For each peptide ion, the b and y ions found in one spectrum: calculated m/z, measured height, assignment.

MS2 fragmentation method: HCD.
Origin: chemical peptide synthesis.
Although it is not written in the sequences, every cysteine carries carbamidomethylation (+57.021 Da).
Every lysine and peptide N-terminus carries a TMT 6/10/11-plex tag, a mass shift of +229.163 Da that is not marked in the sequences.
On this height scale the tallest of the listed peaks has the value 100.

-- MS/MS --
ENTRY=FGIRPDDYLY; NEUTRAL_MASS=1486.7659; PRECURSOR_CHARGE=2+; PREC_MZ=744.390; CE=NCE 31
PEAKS
182.08:7.0 [y1]
295.17:5.0 [y2]
377.24:5.0 [b1]
434.26:3.0 [b2]
458.27:44.0 [b6^2]
515.78:100.0 [b7^2]
547.34:6.0 [b3]
597.31:26.0 [b8^2]
653.85:39.0 [b9^2]
703.45:5.0 [b4]
785.34:3.0 [y6]
915.52:2.0 [b6]
1030.55:8.0 [b7]
1054.52:1.0 [y8]
1111.54:7.0 [y9]
1193.62:6.0 [b8]
1306.70:3.0 [b9]

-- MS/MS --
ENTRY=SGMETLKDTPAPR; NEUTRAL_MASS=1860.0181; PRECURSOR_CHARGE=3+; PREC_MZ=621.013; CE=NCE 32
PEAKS
175.12:6.0 [y1]
272.17:4.0 [y2]
317.20:3.0 [b1]
374.22:1.0 [b2]
440.26:6.0 [y4]
507.30:2.0 [y7^2]
541.31:59.0 [y5]
563.84:1.0 [y8^2]
603.35:6.0 [b7^2]
614.37:8.0 [y9^2]
634.31:5.0 [b4]
656.34:2.0 [y6]
660.87:100.0 [b8^2]
678.89:1.0 [y10^2]
711.39:12.0 [b9^2]
735.35:2.0 [b5]
744.41:1.0 [y11^2]
759.92:1.0 [b10^2]
772.92:4.0 [y12^2]
795.43:15.0 [b11^2]
843.96:5.0 [b12^2]

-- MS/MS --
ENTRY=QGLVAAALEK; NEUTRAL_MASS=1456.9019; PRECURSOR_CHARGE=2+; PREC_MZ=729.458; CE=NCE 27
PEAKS
358.23:95.0 [b1]
376.28:100.0 [y1]
415.25:33.0 [b2]
416.26:11.0 [y6^2]
505.32:37.0 [y2]
528.33:80.0 [b3]
618.40:40.0 [y3]
627.40:82.0 [b4]
689.44:42.0 [y4]
760.48:52.0 [y5]
769.48:37.0 [b6]
831.51:58.0 [y6]
840.51:18.0 [b7]
930.58:23.0 [y7]
1082.64:11.0 [b9]
1100.69:20.0 [y9]

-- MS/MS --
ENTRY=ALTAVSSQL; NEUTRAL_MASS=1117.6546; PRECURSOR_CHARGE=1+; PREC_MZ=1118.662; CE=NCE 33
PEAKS
260.16:1.0 [y2]
301.21:30.0 [b1]
347.19:1.0 [y3]
414.29:37.0 [b2]
434.22:1.0 [y4]
515.34:51.0 [b3]
586.38:100.0 [b4]
685.44:75.0 [b5]
772.48:34.0 [b6]
859.51:13.0 [b7]
987.57:14.0 [b8]

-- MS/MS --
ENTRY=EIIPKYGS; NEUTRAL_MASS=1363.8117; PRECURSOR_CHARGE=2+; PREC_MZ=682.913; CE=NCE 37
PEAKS
359.21:48.0 [b1]
472.30:59.0 [b2]
520.35:18.0 [b5^2]
585.38:69.0 [b3]
601.88:8.0 [b6^2]
630.39:8.0 [b7^2]
682.43:37.0 [b4]
780.45:100.0 [y5]
893.53:16.0 [y6]
1006.61:9.0 [y7]

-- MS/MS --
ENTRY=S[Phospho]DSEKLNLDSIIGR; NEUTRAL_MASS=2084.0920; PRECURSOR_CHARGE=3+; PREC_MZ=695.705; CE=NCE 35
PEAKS
175.12:43.0 [y1]
232.14:11.0 [y2]
345.22:5.0 [y3]
397.17:9.0 [b1]
512.20:28.0 [b2]
543.27:14.0 [b5^2]
545.34:100.0 [y5]
599.81:14.0 [b6^2]
656.83:12.0 [b7^2]
660.37:14.0 [y6]
679.42:30.0 [y10^2]
713.37:14.0 [b8^2]
743.94:8.0 [y11^2]
770.89:28.0 [b9^2]
773.45:9.0 [y7]
787.46:71.0 [y12^2]
814.40:11.0 [b10^2]
844.97:19.0 [y13^2]
870.94:6.0 [b11^2]
887.49:16.0 [y8]
1000.58:8.0 [y9]

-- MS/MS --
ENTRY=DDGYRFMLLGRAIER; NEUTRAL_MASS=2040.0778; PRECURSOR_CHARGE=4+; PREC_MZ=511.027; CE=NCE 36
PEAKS
175.12:30.0 [y1]
304.16:5.0 [y2]
345.20:17.0 [b1]
351.21:2.0 [y6^2]
407.75:6.0 [y7^2]
417.25:7.0 [y3]
418.71:11.0 [b5^2]
454.60:1.0 [y11^3]
460.22:48.0 [b2]
464.29:15.0 [y8^2]
488.28:18.0 [y4]
492.24:8.0 [b6^2]
508.95:1.0 [y12^3]
517.25:23.0 [b3]
518.61:13.0 [b11^3]
527.96:100.0 [y13^3]
529.81:21.0 [y9^2]
542.29:3.0 [b12^3]
557.76:20.0 [b7^2]
566.30:24.0 [y14^3]
579.98:6.0 [b13^3]
603.34:37.0 [y10^2]
614.31:28.0 [b8^2]
623.00:18.0 [b14^3]
670.85:7.0 [b9^2]
680.31:6.0 [b4]
699.36:5.0 [b10^2]

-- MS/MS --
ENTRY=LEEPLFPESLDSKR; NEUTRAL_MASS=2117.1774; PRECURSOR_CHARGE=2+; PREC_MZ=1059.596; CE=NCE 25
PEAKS
472.30:25.0 [b2]
601.34:75.0 [b3]
619.41:100.0 [y3]
958.54:50.0 [b6]
1160.65:50.0 [y8]
1499.78:25.0 [b11]
1517.85:50.0 [y11]

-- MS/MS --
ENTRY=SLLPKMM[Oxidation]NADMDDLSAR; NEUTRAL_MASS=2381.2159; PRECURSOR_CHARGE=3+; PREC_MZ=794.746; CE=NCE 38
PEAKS
175.12:58.5 [y1]
246.16:7.3 [y2]
317.20:39.0 [b1]
333.19:4.9 [y3]
430.29:73.2 [b2]
446.27:100.0 [y4]
499.34:31.7 [b5^2]
543.37:75.6 [b3]
561.30:51.2 [y5]
564.86:21.9 [b6^2]
676.33:4.9 [y6]
695.40:4.9 [b8^2]
788.44:12.2 [b10^2]
807.37:39.0 [y7]
920.43:7.3 [y14^2]
922.39:7.3 [y8]
968.98:12.2 [b13^2]
993.43:4.9 [y9]
1107.47:9.8 [y10]

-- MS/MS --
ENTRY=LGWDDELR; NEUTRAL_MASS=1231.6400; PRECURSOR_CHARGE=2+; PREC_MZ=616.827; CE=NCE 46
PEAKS
175.12:100.0 [y1]
288.20:73.0 [y2]
343.25:25.0 [b1]
400.28:27.0 [b2]
417.25:34.0 [y3]
532.27:21.0 [y4]
586.36:8.0 [b3]
647.30:3.0 [y5]
701.38:22.0 [b4]
816.41:33.0 [b5]
833.38:1.0 [y6]
890.40:5.0 [y7]
945.45:3.0 [b6]

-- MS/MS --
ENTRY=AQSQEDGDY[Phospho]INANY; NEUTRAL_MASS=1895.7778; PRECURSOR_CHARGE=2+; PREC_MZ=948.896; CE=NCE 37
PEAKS
182.08:12.0 [y1]
296.12:19.0 [y2]
301.21:24.0 [b1]
429.27:39.0 [b2]
516.30:25.0 [b3]
644.36:47.0 [b4]
773.40:44.0 [b5]
888.43:64.0 [b6]
945.45:14.0 [b7]
1060.47:100.0 [b8]
1303.50:57.0 [b9]
1416.59:8.0 [b10]
1530.63:8.0 [b11]